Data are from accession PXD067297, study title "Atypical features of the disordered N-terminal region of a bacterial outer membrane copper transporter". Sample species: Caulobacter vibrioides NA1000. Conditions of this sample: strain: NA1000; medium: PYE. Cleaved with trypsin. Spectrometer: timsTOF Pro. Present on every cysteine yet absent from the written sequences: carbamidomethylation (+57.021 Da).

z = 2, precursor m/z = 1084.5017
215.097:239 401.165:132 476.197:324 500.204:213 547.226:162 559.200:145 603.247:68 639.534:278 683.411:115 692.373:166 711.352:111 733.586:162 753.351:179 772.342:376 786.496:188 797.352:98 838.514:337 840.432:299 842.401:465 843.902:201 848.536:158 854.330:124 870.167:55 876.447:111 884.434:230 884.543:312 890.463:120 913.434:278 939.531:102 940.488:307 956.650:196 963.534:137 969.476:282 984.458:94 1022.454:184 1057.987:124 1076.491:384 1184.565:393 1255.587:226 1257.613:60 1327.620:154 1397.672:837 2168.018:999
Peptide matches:
#1 DVEGEQLAAADETFFADLAR	very likely, 90%
Molecular formula: C94H142N24O35
Monoisotopic mass: 2167.0069 Da
Error: -8.3 ppm
Bond coverage: 7 of 19
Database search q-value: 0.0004
Protein match: Transcription antitermination protein NusB (nusB, B8H535)
Taxon: Caulobacter vibrioides
Observed mass: 2166.989 Da
Fragment annotation: 692.373 = y6, 940.488 = y8, 1184.565 = y10, 1255.587 = y11, 1397.672 = y13, 884.434 = y16++, 401.165 = b4, 842.401 = b8, 913.434 = b9, 984.458 = b10, 753.351 = b7-H2O, 2168.018 = precursor